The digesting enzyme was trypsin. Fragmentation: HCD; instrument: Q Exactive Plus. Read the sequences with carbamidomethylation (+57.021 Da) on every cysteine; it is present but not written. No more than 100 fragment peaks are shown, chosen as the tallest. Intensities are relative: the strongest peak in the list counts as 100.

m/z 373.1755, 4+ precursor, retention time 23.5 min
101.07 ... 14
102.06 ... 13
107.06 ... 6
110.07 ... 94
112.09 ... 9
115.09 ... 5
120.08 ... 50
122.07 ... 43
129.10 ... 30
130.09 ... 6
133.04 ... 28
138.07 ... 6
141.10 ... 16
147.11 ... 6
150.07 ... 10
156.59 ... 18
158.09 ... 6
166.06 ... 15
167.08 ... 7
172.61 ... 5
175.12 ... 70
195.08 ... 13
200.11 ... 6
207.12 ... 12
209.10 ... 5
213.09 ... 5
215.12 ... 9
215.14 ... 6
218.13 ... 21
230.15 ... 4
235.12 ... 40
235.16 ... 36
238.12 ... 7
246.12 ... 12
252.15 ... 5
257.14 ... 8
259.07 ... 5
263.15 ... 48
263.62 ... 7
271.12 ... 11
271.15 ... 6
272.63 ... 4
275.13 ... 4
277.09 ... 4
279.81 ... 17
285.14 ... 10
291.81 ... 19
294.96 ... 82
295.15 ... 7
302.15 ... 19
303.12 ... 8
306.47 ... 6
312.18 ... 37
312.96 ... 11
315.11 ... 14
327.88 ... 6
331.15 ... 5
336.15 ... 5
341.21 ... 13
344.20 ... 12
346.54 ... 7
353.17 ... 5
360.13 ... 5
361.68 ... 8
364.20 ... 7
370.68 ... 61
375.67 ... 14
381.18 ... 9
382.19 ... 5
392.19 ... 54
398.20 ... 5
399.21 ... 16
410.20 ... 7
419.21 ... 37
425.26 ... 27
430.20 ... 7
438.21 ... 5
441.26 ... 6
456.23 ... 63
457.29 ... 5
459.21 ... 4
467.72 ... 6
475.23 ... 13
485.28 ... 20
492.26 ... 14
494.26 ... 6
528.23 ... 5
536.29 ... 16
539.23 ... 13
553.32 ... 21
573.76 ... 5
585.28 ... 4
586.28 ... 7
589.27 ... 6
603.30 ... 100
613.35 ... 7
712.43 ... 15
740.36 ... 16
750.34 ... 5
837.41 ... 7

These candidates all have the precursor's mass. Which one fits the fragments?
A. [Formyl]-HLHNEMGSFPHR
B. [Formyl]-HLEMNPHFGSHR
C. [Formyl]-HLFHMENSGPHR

Answer: B
Match counts for b and y ions: 5 for A, 15 for B and 5 for C.

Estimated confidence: 90%
Peak identities:
y5+ 603.30
immonium H 110.07
y1+ 175.12
y4+ 456.23
y6++ 370.68
immonium F 120.08
int(PH) 235.12
y7++ 419.21
y2+ 312.18
y5++ 302.15
y2++ 156.59
y7+++ 279.81
y3+ 399.21
y6+ 740.36
b1+ 166.06
immonium E 102.06
b4+ 539.23
int(PH-CO) 207.12
int(HF) 285.14
immonium R-NH3 112.09
int(HF-CO) 257.14
y6-H2O++ 361.68
y7+ 837.41
y7-H2O++ 410.20
y1-NH3+ 158.09
y8-NH3++ 467.72
y3++ 200.11
a1+ 138.07
y3-NH3+ 382.19